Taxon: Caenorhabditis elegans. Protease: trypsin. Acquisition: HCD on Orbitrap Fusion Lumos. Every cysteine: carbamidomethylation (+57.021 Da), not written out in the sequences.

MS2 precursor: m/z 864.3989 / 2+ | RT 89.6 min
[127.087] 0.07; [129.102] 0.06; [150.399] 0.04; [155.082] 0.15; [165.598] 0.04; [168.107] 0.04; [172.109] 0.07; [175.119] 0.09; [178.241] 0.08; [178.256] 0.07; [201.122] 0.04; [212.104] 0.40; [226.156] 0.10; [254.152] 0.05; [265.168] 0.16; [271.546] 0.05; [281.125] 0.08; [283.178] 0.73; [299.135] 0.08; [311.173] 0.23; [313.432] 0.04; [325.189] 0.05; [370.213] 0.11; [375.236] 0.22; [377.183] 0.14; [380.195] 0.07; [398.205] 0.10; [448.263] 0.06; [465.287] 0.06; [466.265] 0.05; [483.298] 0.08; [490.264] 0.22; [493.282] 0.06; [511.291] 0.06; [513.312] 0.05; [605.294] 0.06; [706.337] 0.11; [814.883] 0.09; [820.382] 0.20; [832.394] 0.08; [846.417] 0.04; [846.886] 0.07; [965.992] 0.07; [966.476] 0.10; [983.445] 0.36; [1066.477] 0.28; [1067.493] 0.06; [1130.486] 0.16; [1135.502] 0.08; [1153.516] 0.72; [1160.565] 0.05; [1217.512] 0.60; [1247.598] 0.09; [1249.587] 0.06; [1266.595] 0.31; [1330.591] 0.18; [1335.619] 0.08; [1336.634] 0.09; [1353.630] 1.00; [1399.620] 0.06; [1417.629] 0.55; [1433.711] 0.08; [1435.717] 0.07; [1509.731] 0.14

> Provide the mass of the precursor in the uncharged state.
1726.783 Da, calculated as (m/z − 1.00728) × 2.

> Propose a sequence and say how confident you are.
GPGVSLSM[+15.9949]YNTDDSIR
How sure: 99%

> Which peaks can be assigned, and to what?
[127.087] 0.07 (a2); [129.102] 0.06 (?); [150.399] 0.04 (?); [155.082] 0.15 (b2); [165.598] 0.04 (?); [168.107] 0.04 (?); [172.109] 0.07 (?); [175.119] 0.09 (y1); [178.241] 0.08 (?); [178.256] 0.07 (?); [201.122] 0.04 (int. SL); [212.104] 0.40 (b3); [226.156] 0.10 (?); [254.152] 0.05 (int. PGV); [265.168] 0.16 (?); [271.546] 0.05 (?); [281.125] 0.08 (?); [283.178] 0.73 (a4); [299.135] 0.08 (?); [311.173] 0.23 (b4); [313.432] 0.04 (?); [325.189] 0.05 (?); [370.213] 0.11 (a5); [375.236] 0.22 (y3); [377.183] 0.14 (?); [380.195] 0.07 (b5-18); [398.205] 0.10 (b5); [448.263] 0.06 (?); [465.287] 0.06 (?); [466.265] 0.05 (?); [483.298] 0.08 (a6); [490.264] 0.22 (y4); [493.282] 0.06 (b6-18); [511.291] 0.06 (b6); [513.312] 0.05 (?); [605.294] 0.06 (y5); [706.337] 0.11 (y6); [814.883] 0.09 (?); [820.382] 0.20 (y7); [832.394] 0.08 (?); [846.417] 0.04 (?); [846.886] 0.07 (?); [965.992] 0.07 (?); [966.476] 0.10 (?); [983.445] 0.36 (y8); [1066.477] 0.28 (y9-64); [1067.493] 0.06 (?); [1130.486] 0.16 (y9); [1135.502] 0.08 (?); [1153.516] 0.72 (y10-64); [1160.565] 0.05 (?); [1217.512] 0.60 (y10); [1247.598] 0.09 (?); [1249.587] 0.06 (?); [1266.595] 0.31 (y11-64); [1330.591] 0.18 (y11); [1335.619] 0.08 (?); [1336.634] 0.09 (?); [1353.630] 1.00 (y12-64); [1399.620] 0.06 (y12-18); [1417.629] 0.55 (y12); [1433.711] 0.08 (?); [1435.717] 0.07 (?); [1509.731] 0.14 (y14-64)

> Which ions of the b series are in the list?
b2, b3, b4, b5 and b6.

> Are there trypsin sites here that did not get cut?
There are none.

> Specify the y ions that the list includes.
y1, y3, y4, y5, y6, y7, y8, y9, y10, y11 and y12.

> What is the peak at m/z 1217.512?
mz=1217.512; ion=y10; description=the last 10 residues (SMYNTDDSIR), charge 1+